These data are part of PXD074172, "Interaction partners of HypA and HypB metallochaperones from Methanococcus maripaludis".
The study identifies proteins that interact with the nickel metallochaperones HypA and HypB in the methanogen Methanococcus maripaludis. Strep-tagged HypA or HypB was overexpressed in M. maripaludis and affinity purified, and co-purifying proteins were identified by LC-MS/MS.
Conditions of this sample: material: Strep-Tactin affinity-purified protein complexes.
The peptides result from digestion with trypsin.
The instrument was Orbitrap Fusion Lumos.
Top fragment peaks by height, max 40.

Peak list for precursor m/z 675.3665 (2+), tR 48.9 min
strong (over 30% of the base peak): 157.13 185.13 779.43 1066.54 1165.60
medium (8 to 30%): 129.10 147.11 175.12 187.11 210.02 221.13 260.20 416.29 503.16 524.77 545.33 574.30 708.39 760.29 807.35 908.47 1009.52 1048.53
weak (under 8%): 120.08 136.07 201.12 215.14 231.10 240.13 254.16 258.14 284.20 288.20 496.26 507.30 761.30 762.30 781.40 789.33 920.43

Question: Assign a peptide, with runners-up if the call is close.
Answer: AIVGTEAYEGVIK
Conf.: very strong
Lower-ranked matches: none in contention

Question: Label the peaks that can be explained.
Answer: 129.10 = y1-H2O, 136.07 = Imm-Y, 147.11 = y1, 157.13 = a2, 185.13 = b2, 231.10 = internal-TE, 240.13 = internal-VGT-H2O, 258.14 = internal-VGT, 260.20 = y2, 284.20 = b3, 416.29 = y4, 496.26 = y9-H2O(2+), 524.77 = y10-H2O(2+), 545.33 = y5, 574.30 = y11-H2O(2+), 708.39 = y6, 779.43 = y7, 908.47 = y8, 1009.52 = y9, 1048.53 = y10-H2O, 1066.54 = y10, 1165.60 = y11

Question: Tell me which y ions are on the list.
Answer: y1, y2, y4, y5, y6, y7, y8, y9, y10 and y11.